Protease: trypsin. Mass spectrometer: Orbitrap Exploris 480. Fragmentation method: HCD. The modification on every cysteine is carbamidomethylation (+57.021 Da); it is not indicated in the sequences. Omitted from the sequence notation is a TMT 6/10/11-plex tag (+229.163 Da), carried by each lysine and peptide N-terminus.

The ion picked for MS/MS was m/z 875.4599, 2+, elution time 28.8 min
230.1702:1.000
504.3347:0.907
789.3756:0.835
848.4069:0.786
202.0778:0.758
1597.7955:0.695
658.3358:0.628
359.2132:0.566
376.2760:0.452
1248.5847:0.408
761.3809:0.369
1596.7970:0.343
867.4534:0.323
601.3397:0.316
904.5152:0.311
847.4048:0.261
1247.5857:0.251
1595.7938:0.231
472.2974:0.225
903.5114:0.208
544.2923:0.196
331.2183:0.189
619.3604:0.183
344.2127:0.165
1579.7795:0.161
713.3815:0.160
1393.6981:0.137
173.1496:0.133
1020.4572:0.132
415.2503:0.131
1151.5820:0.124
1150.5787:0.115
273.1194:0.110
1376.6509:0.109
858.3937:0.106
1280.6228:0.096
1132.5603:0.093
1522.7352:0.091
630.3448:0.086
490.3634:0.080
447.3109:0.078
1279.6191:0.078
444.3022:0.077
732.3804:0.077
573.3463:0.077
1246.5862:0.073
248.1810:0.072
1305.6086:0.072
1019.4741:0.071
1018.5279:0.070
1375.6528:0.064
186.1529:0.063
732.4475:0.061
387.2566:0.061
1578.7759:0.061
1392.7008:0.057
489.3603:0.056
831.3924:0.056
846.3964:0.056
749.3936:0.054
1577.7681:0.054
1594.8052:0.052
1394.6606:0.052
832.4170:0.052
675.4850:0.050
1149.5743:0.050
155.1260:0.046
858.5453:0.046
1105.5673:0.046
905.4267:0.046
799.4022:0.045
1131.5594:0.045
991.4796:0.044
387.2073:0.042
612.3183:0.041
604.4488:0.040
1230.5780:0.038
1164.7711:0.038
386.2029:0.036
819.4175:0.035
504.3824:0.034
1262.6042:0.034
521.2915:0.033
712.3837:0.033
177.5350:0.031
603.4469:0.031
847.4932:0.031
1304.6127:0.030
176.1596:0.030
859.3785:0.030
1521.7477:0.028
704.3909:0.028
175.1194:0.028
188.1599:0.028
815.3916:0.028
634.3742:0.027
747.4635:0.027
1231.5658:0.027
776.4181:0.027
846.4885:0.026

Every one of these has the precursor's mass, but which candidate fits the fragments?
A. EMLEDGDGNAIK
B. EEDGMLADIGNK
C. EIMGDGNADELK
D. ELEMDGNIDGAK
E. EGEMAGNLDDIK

Candidate D, ELEMDGNIDGAK.

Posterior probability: 0.99
Matched peaks: intact tag 230.1702 | y3 504.3347 | b1 359.2132 | y1 376.2760 | b3 601.3397 | b5 847.4048 | b2 472.2974 | y7 903.5114 | a1 331.2183 | y4 619.3604 | y9-17 1132.5603 | y2 447.3109 | a2 444.3022 | b4 732.3804 | a3 573.3463 | b9 1246.5862 | y8 1018.5279 | y5 732.4475 | y9 1149.5743 | b8 1131.5594 | a5 819.4175 | y6 846.4885